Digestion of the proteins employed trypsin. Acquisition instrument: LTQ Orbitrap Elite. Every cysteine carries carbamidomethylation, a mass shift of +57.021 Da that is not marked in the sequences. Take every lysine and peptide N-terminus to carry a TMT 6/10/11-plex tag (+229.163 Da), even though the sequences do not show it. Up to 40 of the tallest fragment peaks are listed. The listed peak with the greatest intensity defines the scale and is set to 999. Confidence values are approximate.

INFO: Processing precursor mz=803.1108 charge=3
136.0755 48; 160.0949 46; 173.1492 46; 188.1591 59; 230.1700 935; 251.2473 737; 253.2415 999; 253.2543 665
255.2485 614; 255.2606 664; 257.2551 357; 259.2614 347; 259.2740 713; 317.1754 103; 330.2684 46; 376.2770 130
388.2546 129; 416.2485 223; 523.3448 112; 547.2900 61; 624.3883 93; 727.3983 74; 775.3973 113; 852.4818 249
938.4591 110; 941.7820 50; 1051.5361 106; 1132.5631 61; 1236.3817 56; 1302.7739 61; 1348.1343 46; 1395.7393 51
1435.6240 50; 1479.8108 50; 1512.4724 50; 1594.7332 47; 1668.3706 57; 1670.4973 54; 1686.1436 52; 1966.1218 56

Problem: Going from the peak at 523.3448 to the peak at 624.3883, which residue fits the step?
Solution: The residue mass of threonine (T) is 101.0477, which matches the gap of 101.0435.

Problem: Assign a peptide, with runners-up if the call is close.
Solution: WMLDYLM(ox)KPMTFK
P(correct): 98%

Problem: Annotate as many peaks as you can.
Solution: intact tag = 230.1700 | y5 = 852.4818 | b1 = 416.2485 | y1 = 376.2770 | a1 = 388.2546 | b4 = 775.3973 | y2 = 523.3448 | b5 = 938.4591 | b6 = 1051.5361 | y3 = 624.3883 | b2 = 547.2900 | imm. Y = 136.0755

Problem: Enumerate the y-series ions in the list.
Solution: y1, y2, y3 and y5.

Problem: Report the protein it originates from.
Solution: Vitellogenin (MGAL_10B083961, A0A8B6F3S5), residues 107 to 119.